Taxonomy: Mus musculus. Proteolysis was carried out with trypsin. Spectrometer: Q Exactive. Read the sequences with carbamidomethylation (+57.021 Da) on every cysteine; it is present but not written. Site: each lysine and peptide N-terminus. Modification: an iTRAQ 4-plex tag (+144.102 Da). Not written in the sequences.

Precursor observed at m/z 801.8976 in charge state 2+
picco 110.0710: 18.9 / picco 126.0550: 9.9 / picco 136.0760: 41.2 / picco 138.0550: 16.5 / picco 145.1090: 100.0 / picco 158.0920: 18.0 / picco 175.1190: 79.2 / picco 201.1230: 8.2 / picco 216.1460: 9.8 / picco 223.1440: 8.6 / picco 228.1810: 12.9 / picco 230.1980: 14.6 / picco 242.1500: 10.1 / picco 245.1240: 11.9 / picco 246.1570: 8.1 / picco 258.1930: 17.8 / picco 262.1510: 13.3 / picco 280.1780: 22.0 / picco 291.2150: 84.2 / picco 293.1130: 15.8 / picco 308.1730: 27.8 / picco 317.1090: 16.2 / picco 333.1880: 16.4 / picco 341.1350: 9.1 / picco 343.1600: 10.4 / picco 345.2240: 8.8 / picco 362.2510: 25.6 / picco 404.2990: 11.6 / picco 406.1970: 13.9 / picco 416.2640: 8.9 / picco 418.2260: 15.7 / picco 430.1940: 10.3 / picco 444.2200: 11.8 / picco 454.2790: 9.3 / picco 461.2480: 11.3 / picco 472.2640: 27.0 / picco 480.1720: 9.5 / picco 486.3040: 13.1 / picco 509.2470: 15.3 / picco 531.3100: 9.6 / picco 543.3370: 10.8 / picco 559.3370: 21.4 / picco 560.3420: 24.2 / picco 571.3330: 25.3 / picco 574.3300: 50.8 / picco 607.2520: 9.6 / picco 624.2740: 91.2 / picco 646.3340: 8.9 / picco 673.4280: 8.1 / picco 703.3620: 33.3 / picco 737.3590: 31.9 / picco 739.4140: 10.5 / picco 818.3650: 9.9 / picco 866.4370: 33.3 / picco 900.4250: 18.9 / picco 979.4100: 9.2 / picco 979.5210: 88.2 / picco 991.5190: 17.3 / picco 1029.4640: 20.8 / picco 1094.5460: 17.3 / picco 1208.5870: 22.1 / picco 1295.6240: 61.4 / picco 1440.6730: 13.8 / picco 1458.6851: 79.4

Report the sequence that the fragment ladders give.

Precursor m/z = 801.8976, charge = 2+, neutral mass = 1601.781 Da.

Stepping through the y ions from the C-terminus, beginning from water plus a proton (19.018):
y1 175.1190: +156.1012 = R
y2 262.1510: +87.0320 = S
y3 333.1880: +71.0370 = A
y4 461.2480: +128.0600 = Q
y5 574.3300: +113.0820 = L/I
y7 866.4370: +292.1070 = a gap, perhaps E + Y
y8 979.5210: +113.0840 = L/I
y9 1094.5460: +115.0250 = D
y10 1208.5870: +114.0410 = N
y11 1295.6240: +87.0370 = S
Last y ion to MH+: 307.16 = Y with the terminal +144.10

Reading the b ions from the N-terminus, with a proton (1.007) as the start:
b1 308.1730: +307.1657 = Y with the terminal +144.10
b3 509.2470: +201.0740 = a gap, perhaps N + S
b4 624.2740: +115.0270 = D
b5 737.3590: +113.0850 = L/I
b6 900.4250: +163.0660 = Y
b7 1029.4640: +129.0390 = E

The sequence assigned to this spectrum is YSNDLYELQASR, and its computed mass is 1601.781 Da. Note that the steps do not separate L from I.

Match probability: 99%
Fragment matches: tag ion = 145.11, b4 = 624.27, y8 = 979.52, y1 = 175.12, y11 = 1295.62, y5 = 574.33, Imm-Y = 136.08, y7 = 866.44, b5 = 737.36, b1 = 308.17, y10 = 1208.59, a1 = 280.18, b7 = 1029.46, b6 = 900.43, y1-NH3 = 158.09, y9 = 1094.55, y3 = 333.19, internal SND = 317.11, internal YE = 293.11, b3 = 509.25, internal LYE = 406.20, y2 = 262.15, y2-NH3 = 245.12, y4-NH3 = 444.22, y4 = 461.25, internal NDL = 343.16, internal SNDL = 430.19, internal LQ = 242.15, b4-NH3 = 607.25